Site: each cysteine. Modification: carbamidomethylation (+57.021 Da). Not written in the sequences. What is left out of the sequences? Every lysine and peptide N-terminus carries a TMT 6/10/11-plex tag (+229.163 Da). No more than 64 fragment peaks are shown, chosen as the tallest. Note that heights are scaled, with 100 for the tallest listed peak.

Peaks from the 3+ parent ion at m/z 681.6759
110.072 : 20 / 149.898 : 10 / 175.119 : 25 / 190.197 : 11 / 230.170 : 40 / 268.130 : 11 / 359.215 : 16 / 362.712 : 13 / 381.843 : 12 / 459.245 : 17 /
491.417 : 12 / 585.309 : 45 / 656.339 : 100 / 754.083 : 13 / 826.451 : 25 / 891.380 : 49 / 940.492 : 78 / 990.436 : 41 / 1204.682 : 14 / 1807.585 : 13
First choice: EPEALGNLVEGMDFHR - near certain, 99%
Observed mass: 2042.006 Da
Ions assigned: 656.339 (b4); 940.492 (b7); 891.380 (y7); 585.309 (b3); 990.436 (y8); 230.170 (cleaved tag); 175.119 (y1); 826.451 (b6); 110.072 (immonium H); 459.245 (y3); 359.215 (b1)

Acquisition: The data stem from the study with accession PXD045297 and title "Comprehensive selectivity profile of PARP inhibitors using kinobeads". The biological material was derived from Homo sapiens. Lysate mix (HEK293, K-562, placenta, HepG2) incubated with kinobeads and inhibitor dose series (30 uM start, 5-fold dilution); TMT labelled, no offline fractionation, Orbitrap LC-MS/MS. Conditions of this sample: material: lysate mix of HEK293, K-562, HepG2 cells and placenta; method: kinobeads pull-down, TMT labelled. Peptides were produced with trypsin as the protease.